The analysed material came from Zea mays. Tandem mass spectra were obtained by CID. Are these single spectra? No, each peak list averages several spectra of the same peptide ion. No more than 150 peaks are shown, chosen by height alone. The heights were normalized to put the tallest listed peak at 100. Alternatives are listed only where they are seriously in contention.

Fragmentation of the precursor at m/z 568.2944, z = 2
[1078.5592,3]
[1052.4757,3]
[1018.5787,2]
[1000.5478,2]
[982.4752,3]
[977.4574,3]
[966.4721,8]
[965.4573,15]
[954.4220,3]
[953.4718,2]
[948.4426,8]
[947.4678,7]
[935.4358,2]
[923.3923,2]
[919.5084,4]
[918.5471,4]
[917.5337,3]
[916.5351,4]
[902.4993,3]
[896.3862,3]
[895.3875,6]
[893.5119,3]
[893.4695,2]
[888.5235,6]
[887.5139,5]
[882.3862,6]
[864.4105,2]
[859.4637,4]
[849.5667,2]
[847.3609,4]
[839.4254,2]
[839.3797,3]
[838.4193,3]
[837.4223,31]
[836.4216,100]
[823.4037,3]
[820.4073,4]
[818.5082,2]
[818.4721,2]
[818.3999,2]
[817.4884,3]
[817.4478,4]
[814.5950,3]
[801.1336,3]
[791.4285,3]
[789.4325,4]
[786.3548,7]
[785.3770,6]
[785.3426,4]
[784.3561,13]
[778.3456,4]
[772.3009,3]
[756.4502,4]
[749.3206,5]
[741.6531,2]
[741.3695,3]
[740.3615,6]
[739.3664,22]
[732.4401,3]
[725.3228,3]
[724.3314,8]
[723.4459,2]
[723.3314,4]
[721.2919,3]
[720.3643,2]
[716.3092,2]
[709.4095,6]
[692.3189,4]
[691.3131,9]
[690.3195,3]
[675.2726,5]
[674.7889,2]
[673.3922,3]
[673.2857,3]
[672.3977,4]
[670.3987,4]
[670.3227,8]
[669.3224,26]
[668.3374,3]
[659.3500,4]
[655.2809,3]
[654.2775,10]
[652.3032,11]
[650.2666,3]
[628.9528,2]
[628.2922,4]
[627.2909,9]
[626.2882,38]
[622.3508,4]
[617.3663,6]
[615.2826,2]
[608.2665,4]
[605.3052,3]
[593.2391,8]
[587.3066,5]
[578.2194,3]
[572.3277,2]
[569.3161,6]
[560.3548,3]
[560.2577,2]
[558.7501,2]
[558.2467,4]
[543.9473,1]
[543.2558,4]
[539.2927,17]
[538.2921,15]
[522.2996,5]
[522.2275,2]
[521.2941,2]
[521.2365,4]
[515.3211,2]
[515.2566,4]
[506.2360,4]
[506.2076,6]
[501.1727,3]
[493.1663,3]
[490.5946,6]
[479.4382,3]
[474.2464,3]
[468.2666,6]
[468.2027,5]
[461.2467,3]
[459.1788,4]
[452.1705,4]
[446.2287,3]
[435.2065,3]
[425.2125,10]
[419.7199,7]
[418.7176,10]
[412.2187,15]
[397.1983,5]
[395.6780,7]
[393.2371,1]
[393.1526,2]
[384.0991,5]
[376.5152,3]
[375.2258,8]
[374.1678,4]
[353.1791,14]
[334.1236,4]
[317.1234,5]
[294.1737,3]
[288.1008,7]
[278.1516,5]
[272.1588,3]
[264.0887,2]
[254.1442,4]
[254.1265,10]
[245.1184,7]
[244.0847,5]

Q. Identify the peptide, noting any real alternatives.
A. GLEPISNMFK [99%]

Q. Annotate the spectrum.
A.
| m/z | ion |
|---|---|
| 836.4216 | y_7 |
| 626.2882 | y_5 |
| 837.4223 | y_7 isotope |
| 739.3664 | y_6 |
| 965.4573 | y_8 |
| 425.2125 | y_3 |
| 418.7176 | y_7^2+ |
| 627.2909 | y_5 isotope |
| 966.4721 | y_8 isotope |
| 948.4426 | y_8-NH3 |
| 947.4678 | y_8-H2O |
| 740.3615 | y_6 isotope |
| 397.1983 | b_4 |
| 628.2922 | y_5 2nd isotope |
| 521.2365 | y_4-H2O |
| 543.2558 | PISNM internal |
| 608.2665 | y_5-H2O |
| 294.1737 | y_2 |
| 838.4193 | y_7 2nd isotope |
| 1078.5592 | y_9 |
| 741.3695 | y_6 2nd isotope |
| 690.3195 | PISNMF internal |
| 272.1588 | a_3 |
| 393.1526 | NMF internal |
| 522.2275 | y_4-NH3 |
| 839.4254 | y_7 3rd isotope |
| 818.3999 | y_7-H2O |